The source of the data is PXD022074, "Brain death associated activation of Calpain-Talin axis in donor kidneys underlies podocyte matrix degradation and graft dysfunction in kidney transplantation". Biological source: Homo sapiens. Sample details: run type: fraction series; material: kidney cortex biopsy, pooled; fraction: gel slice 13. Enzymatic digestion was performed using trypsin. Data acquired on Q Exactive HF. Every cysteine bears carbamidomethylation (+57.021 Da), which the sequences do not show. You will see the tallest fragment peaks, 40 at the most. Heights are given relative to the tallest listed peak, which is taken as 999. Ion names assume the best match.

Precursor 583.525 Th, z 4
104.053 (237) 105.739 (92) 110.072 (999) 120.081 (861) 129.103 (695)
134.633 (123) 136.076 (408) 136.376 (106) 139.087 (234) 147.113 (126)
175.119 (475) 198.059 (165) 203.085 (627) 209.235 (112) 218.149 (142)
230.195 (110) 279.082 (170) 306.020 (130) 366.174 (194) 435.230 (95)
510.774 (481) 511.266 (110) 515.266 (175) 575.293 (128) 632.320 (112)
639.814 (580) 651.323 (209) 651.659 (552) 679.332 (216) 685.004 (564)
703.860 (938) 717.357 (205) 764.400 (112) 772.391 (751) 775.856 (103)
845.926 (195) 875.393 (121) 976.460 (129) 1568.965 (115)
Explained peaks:
- Imm-M, 104.05
- Imm-H, 110.07
- Imm-F, 120.08
- Imm-Y, 136.08
- y1, 175.12
- b2, 279.08
- y3, 435.23
- y8^2+, 510.77
- y12^3+, 515.27
- y9^2+, 575.29
- y15^3+, 632.32
- y10^2+, 639.81
- y16^3+, 651.32
- y17^3+, 685.00
- y11^2+, 703.86
- y12^2+, 772.39
- y13^2+, 845.93
Shortlist:
- M(ox)MTGGFFHKEEFRPNAPYR (confidence 65%)
- MM(ox)TGGFFHKEEFRPNAPYR (confidence 30%)
Same sequence; the site is what is uncertain.
Protein match: 4-aminobutyrate aminotransferase, mitochondrial (ABAT, P80404)
Protein positions: 359-377
Observed mass: 2330.071 Da